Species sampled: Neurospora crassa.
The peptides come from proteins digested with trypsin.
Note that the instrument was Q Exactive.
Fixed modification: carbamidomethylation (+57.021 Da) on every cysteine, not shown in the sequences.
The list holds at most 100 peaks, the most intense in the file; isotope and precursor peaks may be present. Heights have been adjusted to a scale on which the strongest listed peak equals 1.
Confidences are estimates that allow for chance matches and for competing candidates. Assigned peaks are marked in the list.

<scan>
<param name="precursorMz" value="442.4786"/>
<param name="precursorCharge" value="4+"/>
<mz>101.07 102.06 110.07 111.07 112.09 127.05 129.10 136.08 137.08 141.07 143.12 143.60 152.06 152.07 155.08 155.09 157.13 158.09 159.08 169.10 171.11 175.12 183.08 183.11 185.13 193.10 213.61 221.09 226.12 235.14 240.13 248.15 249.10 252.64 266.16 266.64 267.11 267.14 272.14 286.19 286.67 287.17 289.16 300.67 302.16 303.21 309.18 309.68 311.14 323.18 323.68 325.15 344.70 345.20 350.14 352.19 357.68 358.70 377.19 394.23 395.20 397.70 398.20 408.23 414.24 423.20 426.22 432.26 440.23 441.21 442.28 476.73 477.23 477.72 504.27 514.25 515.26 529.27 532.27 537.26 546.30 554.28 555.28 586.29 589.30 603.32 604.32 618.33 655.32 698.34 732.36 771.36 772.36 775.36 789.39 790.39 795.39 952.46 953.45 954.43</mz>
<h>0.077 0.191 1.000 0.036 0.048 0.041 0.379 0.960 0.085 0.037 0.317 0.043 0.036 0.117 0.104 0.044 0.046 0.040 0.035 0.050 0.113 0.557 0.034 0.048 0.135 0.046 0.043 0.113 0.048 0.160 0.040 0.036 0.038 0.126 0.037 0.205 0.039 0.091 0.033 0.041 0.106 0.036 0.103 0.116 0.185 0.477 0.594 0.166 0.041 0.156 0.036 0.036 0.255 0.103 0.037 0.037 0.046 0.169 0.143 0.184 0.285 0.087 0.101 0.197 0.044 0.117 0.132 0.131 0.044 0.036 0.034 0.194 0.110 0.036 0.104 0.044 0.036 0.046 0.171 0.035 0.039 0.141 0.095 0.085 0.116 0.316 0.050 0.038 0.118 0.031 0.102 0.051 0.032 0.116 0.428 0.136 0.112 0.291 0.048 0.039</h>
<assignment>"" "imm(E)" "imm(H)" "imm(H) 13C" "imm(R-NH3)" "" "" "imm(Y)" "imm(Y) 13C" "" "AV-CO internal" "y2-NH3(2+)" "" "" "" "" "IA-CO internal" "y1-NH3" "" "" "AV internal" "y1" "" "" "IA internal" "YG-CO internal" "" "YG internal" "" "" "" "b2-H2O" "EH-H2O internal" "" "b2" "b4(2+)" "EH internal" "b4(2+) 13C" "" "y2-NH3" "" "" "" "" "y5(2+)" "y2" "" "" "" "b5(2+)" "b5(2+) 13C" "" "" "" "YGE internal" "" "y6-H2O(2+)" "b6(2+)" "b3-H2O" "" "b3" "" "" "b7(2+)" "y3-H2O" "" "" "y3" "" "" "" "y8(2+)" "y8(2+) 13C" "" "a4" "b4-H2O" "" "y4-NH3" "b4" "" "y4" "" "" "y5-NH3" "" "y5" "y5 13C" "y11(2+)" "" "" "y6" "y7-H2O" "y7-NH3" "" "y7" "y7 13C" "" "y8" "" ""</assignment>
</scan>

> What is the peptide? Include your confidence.
- HKEHIAVYGEGNEKR (99%)

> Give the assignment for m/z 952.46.
The ion at m/z 952.46 is y8, corresponding to the last 8 residues (YGEGNEKR), charge 1+.

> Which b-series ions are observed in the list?
b2, b3, b4, b5, b6 and b7.

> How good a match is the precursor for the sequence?
Calculated m/z 442.4788 implies an error of -0.4 ppm.

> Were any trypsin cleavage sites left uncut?
The enzyme failed to cut after K2 and K14, giving a count of 2.